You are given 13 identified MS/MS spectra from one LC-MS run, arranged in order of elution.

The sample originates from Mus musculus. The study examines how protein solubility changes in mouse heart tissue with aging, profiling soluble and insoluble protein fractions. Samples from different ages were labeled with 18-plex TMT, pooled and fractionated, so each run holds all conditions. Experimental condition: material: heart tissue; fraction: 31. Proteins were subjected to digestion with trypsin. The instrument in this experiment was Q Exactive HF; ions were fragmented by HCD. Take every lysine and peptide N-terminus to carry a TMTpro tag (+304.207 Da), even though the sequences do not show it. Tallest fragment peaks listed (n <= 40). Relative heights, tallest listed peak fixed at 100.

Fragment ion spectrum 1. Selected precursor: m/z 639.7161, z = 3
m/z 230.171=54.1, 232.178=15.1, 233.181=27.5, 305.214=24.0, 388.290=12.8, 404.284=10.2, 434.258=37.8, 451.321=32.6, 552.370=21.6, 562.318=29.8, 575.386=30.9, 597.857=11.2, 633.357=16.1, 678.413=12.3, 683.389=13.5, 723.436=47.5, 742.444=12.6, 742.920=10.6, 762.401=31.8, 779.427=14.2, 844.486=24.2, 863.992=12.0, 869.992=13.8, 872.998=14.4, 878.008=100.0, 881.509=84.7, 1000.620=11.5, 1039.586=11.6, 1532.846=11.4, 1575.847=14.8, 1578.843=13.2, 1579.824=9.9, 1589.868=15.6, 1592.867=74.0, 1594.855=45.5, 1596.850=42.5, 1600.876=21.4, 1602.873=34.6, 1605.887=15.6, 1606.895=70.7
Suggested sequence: EQAEKGNTK, 99%
Fragment annotation: 451.321 -> y1; 552.370 -> y2; 723.436 -> y4; 678.413 -> y7²⁺; 742.444 -> y8²⁺; 434.258 -> b1; 562.318 -> b2; 633.357 -> b3; 762.401 -> b4; 597.857 -> b5²⁺; 683.389 -> b7²⁺; 305.214 -> whole tag

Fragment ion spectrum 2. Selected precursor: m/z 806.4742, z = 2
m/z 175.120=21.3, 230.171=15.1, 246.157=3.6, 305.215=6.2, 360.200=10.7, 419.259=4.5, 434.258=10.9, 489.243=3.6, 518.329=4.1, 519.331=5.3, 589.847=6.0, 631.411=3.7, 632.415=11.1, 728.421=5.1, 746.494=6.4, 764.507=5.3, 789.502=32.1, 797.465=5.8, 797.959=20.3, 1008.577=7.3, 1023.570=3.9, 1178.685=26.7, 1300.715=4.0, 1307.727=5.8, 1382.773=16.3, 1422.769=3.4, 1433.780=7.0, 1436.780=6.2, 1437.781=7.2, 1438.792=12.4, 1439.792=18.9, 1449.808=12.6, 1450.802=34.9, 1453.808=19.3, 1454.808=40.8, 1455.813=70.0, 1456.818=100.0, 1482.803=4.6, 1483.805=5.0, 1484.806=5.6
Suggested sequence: EGLSKENAR, 99%
Fragment annotation: 175.120 -> y1; 246.157 -> y2; 360.200 -> y3; 489.243 -> y4; 1008.577 -> y6; 1178.685 -> y8; 589.847 -> y8²⁺; 434.258 -> b1; 797.465 -> p-H2O²⁺; 797.959 -> p-NH3²⁺; 305.215 -> whole tag

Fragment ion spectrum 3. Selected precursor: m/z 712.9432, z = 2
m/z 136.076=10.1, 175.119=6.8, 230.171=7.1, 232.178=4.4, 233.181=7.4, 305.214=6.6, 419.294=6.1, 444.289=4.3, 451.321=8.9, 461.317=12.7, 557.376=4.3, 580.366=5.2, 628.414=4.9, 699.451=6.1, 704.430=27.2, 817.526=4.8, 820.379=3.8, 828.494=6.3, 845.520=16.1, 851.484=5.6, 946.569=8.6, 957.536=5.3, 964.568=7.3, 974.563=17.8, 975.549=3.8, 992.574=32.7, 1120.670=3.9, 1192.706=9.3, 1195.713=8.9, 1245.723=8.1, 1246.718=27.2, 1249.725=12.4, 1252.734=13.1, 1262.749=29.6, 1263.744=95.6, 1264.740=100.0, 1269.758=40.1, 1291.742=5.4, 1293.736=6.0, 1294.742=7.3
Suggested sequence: RIAAEEK, 85%; or RLAAEEK, 10%
Fragment annotation for the first candidate: 451.321 -> y1; 580.366 -> y2; 851.484 -> y5; 964.568 -> y6; 461.317 -> b1; 845.520 -> b5; 974.563 -> b6; 557.376 -> b2-NH3; 628.414 -> b3-NH3; 699.451 -> b4-NH3; 828.494 -> b5-NH3; 957.536 -> b6-NH3; 817.526 -> a5; 946.569 -> a6; 704.430 -> p-NH3²⁺; 305.214 -> whole tag

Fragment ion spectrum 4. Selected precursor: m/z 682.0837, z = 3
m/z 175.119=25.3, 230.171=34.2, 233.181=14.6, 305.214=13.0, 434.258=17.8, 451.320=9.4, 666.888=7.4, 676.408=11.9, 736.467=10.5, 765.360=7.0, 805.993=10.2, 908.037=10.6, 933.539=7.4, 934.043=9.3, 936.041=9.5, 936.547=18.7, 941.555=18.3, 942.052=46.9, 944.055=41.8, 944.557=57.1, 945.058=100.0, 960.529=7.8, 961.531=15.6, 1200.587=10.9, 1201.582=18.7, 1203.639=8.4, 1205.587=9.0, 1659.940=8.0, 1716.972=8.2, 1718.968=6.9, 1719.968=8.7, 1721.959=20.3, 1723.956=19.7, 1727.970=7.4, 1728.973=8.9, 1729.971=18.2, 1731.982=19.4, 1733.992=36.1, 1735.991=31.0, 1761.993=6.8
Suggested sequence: EIAEKEKER, 90%
Fragment annotation: 175.119 -> y1; 736.467 -> y3; 805.993 -> y8²⁺; 434.258 -> b1; 676.408 -> p-NH3³⁺; 305.214 -> whole tag

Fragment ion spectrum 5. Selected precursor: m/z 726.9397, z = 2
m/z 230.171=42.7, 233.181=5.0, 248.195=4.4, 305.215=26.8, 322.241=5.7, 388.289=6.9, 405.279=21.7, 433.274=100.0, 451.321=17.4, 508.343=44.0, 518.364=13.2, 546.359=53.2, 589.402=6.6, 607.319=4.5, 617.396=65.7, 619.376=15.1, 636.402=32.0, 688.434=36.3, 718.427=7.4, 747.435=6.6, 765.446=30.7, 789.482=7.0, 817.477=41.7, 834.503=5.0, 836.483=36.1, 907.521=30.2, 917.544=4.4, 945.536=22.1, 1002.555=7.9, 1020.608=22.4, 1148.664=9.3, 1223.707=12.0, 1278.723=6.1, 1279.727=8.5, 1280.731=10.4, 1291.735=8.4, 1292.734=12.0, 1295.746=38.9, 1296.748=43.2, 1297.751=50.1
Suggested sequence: QLAAEQGK, 99%
Fragment annotation: 451.321 -> y1; 508.343 -> y2; 636.402 -> y3; 765.446 -> y4; 836.483 -> y5; 907.521 -> y6; 1020.608 -> y7; 433.274 -> b1; 546.359 -> b2; 617.396 -> b3; 688.434 -> b4; 817.477 -> b5; 945.536 -> b6; 1002.555 -> b7; 619.376 -> y3-NH3; 747.435 -> y4-H2O; 405.279 -> a1; 518.364 -> a2; 589.402 -> a3; 789.482 -> a5; 917.544 -> a6; 718.427 -> p-NH3²⁺; 305.215 -> whole tag

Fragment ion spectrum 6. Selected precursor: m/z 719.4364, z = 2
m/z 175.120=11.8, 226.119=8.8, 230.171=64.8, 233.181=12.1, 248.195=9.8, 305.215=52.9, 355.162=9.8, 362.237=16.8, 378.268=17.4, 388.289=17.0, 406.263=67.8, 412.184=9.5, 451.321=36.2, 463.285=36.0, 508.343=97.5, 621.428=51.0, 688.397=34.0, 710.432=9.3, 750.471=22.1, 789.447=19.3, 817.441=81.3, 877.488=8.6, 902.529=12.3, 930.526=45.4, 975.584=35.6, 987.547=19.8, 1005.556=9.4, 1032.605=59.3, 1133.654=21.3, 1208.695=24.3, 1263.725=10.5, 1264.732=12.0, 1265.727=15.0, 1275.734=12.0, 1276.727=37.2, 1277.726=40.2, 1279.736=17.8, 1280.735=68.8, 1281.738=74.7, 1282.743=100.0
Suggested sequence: TGPQELGK, 99%
Fragment annotation: 451.321 -> y1; 508.343 -> y2; 621.428 -> y3; 750.471 -> y4; 975.584 -> y6; 1032.605 -> y7; 406.263 -> b1; 463.285 -> b2; 688.397 -> b4; 817.441 -> b5; 930.526 -> b6; 987.547 -> b7; 378.268 -> a1; 789.447 -> a5; 902.529 -> a6; 710.432 -> p-H2O²⁺; 226.119 -> internal-PQ; 355.162 -> internal-PQE; 412.184 -> internal-GPQE; 305.215 -> whole tag

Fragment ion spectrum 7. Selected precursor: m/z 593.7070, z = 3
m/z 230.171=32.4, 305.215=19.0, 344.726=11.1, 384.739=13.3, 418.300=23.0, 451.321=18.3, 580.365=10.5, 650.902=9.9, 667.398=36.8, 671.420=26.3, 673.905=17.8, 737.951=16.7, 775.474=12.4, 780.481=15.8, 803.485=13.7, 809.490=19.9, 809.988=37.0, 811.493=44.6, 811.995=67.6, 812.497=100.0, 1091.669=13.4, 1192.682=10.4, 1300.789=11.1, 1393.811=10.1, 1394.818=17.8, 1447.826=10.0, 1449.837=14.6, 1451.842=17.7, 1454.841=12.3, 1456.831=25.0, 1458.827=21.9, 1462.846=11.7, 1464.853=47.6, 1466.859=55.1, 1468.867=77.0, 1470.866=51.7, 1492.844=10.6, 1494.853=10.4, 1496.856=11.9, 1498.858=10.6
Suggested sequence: LNRPLTLSEK, 99%
Fragment annotation: 451.321 -> y1; 580.365 -> y2; 667.398 -> y3; 780.481 -> y4; 1091.669 -> y7; 418.300 -> b1; 344.726 -> b3²⁺; 671.420 -> b3-NH3; 384.739 -> b4-NH3²⁺; 305.215 -> whole tag

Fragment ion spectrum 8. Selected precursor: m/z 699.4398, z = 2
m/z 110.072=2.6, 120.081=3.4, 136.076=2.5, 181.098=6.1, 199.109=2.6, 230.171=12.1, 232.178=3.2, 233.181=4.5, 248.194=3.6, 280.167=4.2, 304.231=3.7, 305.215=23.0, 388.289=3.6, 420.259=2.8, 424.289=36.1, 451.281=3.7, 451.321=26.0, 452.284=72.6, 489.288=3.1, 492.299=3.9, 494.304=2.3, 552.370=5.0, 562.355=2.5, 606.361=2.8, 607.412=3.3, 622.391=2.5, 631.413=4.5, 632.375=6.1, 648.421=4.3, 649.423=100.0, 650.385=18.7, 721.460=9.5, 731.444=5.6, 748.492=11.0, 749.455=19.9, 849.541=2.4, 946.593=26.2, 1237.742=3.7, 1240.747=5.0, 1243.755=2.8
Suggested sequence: FPTVPTK, 99%
Fragment annotation: 451.321 -> y1; 552.370 -> y2; 649.423 -> y3; 748.492 -> y4; 849.541 -> y5; 946.593 -> y6; 452.284 -> b1; 650.385 -> b3; 749.455 -> b4; 631.413 -> y3-H2O; 632.375 -> b3-H2O; 731.444 -> b4-H2O; 424.289 -> a1; 622.391 -> a3; 721.460 -> a4; 181.098 -> internal-PT-H2O; 199.109 -> internal-PT; 120.081 -> imm F; 305.215 -> whole tag

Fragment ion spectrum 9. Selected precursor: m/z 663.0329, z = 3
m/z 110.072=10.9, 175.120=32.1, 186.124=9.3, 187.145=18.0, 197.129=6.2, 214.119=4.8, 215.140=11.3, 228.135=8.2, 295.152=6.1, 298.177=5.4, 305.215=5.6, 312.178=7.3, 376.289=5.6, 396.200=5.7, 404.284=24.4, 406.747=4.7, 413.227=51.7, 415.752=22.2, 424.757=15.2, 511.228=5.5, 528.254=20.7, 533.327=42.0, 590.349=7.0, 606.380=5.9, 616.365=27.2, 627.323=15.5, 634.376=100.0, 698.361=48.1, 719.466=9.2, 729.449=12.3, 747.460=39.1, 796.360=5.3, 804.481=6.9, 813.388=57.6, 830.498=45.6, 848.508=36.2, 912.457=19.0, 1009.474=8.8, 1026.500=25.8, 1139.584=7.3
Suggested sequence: VETITLNVDAVDTHR, 99%
Fragment annotation: 175.120 -> y1; 312.178 -> y2; 413.227 -> y3; 528.254 -> y4; 627.323 -> y5; 698.361 -> y6; 813.388 -> y7; 912.457 -> y8; 1026.500 -> y9; 1139.584 -> y10; 404.284 -> b1; 533.327 -> b2; 634.376 -> b3; 747.460 -> b4; 848.508 -> b5; 295.152 -> y2-NH3; 396.200 -> y3-NH3; 511.228 -> y4-NH3; 796.360 -> y7-NH3; 1009.474 -> y9-NH3; 616.365 -> b3-H2O; 729.449 -> b4-H2O; 830.498 -> b5-H2O; 376.289 -> a1; 606.380 -> a3; 719.466 -> a4; 186.124 -> internal-NV-CO; 187.145 -> internal-TI-CO; 197.129 -> internal-TI-H2O; 214.119 -> internal-NV; 215.140 -> internal-TI; 228.135 -> internal-LN; 110.072 -> imm H; 305.215 -> whole tag

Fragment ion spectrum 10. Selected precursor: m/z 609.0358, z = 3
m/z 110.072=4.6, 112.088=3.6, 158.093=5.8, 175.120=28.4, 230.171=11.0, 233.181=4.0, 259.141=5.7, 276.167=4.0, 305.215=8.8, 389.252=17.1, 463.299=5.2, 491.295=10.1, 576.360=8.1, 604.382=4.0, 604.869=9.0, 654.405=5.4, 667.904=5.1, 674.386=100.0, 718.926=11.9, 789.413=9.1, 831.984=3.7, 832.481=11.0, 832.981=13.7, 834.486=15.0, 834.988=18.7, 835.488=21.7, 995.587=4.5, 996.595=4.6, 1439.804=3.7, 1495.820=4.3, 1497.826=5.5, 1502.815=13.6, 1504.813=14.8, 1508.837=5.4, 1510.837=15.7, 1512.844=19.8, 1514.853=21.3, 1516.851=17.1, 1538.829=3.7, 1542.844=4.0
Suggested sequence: WLKDGVELTR, 99%
Fragment annotation: 175.120 -> y1; 276.167 -> y2; 389.252 -> y3; 674.386 -> y6; 789.413 -> y7; 667.904 -> y9²⁺; 491.295 -> b1; 604.382 -> b2; 576.360 -> b4²⁺; 604.869 -> b5²⁺; 654.405 -> b6²⁺; 718.926 -> b7²⁺; 158.093 -> y1-NH3; 259.141 -> y2-NH3; 463.299 -> a1; 112.088 -> imm R-NH3; 305.215 -> whole tag

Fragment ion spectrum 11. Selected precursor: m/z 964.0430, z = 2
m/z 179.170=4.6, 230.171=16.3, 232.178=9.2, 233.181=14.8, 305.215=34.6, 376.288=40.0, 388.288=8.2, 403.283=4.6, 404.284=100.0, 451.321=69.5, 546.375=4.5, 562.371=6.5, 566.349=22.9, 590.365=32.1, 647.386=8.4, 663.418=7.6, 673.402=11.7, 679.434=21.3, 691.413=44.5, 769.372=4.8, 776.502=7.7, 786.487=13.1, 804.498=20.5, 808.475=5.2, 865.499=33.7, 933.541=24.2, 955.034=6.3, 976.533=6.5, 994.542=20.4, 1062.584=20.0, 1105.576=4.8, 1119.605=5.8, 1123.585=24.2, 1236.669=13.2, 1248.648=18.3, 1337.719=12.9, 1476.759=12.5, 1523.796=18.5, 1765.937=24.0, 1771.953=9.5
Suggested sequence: VWTIEEGELDK, 99%
Fragment annotation: 451.321 -> y1; 566.349 -> y2; 679.434 -> y3; 808.475 -> y4; 865.499 -> y5; 994.542 -> y6; 1123.585 -> y7; 1236.669 -> y8; 1337.719 -> y9; 1523.796 -> y10; 404.284 -> b1; 590.365 -> b2; 691.413 -> b3; 804.498 -> b4; 933.541 -> b5; 1062.584 -> b6; 1119.605 -> b7; 1248.648 -> b8; 1476.759 -> b10; 976.533 -> y6-H2O; 1105.576 -> y7-H2O; 673.402 -> b3-H2O; 786.487 -> b4-H2O; 376.288 -> a1; 562.371 -> a2; 663.418 -> a3; 776.502 -> a4; 955.034 -> p-H2O²⁺; 305.215 -> whole tag

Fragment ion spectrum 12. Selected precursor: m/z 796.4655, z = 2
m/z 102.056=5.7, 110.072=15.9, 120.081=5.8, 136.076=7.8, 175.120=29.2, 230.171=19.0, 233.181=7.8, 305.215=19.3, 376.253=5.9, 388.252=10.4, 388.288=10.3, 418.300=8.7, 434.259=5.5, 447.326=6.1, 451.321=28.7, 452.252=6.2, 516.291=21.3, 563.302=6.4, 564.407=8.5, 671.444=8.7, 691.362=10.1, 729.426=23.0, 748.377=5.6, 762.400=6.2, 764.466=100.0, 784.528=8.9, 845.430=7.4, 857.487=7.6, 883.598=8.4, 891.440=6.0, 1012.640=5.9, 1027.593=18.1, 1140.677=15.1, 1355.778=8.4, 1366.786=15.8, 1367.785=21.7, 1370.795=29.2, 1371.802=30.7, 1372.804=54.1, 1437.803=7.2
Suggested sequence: M(ox)LGILVENQVR, 99%
Fragment annotation: 175.120 -> y1; 516.291 -> y4; 857.487 -> y7; 1027.593 -> y9; 1140.677 -> y10; 452.252 -> b1; 671.444 -> b4-CH4SO; 784.528 -> b5-CH4SO; 883.598 -> b6-CH4SO; 1012.640 -> b7-CH4SO; 764.466 -> p-CH4SO²⁺; 102.056 -> imm E; 305.215 -> whole tag

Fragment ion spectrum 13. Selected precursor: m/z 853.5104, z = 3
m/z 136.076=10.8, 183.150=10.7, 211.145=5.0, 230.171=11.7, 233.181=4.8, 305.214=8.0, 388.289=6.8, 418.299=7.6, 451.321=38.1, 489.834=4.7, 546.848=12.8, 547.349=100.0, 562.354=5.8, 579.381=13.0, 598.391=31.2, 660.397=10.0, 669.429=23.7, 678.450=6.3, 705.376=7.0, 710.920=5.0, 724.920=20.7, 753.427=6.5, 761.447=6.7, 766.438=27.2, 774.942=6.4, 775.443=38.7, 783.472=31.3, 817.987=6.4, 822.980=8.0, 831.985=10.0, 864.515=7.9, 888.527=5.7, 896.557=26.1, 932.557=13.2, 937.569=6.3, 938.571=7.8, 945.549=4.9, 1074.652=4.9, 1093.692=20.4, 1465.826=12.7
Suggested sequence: LKGADPEETILNAFK, 99%
Fragment annotation: 451.321 -> y1; 598.391 -> y2; 669.429 -> y3; 783.472 -> y4; 896.557 -> y5; 1465.826 -> y10; 418.299 -> b1; 489.834 -> b4²⁺; 1093.692 -> b5; 547.349 -> b5²⁺; 660.397 -> b7²⁺; 724.920 -> b8²⁺; 775.443 -> b9²⁺; 831.985 -> b10²⁺; 888.527 -> b11²⁺; 945.549 -> b12²⁺; 766.438 -> y4-NH3; 546.848 -> y7-H2O²⁺; 822.980 -> b10-H2O²⁺; 305.214 -> whole tag